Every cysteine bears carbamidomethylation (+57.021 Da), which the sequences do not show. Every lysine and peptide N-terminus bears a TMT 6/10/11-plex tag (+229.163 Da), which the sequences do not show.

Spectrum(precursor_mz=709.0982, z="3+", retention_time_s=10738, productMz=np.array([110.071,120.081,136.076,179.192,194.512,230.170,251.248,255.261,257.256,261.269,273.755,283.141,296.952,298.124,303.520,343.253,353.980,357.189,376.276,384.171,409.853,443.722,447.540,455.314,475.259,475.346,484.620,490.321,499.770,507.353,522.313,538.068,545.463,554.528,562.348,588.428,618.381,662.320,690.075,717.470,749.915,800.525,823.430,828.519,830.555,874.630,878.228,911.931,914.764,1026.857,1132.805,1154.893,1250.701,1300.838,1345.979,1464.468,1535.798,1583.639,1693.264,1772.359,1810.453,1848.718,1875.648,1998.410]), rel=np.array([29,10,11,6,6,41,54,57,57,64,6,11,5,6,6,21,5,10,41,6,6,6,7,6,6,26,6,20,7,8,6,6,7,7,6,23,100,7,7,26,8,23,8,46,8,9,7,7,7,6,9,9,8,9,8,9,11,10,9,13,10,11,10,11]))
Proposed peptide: IFQPLPGQGQLELVK, firm
Mods: only the fixed ones | Intensity explained: 39% | Precursor neutral mass: 2124.273 Da | Order taken from the database: P4-L5, P6-Q10
Peak labels: 120.081 = immonium F, 230.170 = whole tag, 283.141 = int. PGQ, 343.253 = b1, 376.276 = y1, 475.346 = y2, 490.321 = b2, 588.428 = y3, 618.381 = b3, 717.470 = y4, 800.525 = a5, 828.519 = b5, 830.555 = y5

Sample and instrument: The sample was obtained from Mytilus galloprovincialis. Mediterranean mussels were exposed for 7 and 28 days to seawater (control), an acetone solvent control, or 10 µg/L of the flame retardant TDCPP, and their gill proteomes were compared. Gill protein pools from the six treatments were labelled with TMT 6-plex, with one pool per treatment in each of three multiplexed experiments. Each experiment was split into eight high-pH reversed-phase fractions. The protease here was trypsin. Instrument = LTQ Orbitrap Elite.